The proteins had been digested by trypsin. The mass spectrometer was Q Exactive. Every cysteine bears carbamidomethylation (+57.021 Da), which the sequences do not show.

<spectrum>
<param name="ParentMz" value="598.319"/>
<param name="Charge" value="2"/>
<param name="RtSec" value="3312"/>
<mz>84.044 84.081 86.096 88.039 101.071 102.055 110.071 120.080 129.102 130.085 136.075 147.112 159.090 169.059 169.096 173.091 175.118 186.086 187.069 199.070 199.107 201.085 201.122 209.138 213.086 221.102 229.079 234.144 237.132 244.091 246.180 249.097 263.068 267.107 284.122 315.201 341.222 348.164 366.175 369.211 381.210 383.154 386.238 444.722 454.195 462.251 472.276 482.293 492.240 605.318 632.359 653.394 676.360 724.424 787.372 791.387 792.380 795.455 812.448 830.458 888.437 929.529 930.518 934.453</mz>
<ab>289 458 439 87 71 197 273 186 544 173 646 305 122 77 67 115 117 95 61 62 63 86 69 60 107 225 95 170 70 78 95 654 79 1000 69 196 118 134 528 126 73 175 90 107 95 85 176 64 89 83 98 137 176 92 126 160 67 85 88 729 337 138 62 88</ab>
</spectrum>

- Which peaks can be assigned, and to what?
  84.04 E-H2O immonium
84.08 K-NH3 immonium
86.10 L/I immonium
88.04 D immonium
102.06 a1+
110.07 H immonium
129.10 y1-H2O+
130.09 y1-NH3+
147.11 y1+
199.11 internal PT
209.14 internal HV-CO
234.14 y2+
237.13 internal HV
249.10 b2-H2O+
267.11 b2+
348.16 b3-H2O+
366.18 b3+
369.21 internal PTGL
462.25 y4+
482.29 internal PTGLL
632.36 y6+
812.45 y8-H2O+
830.46 y8+
929.53 y9+

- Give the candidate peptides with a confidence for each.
  EHVPTGLLDSK, 99%

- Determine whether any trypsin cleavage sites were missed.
  No, none.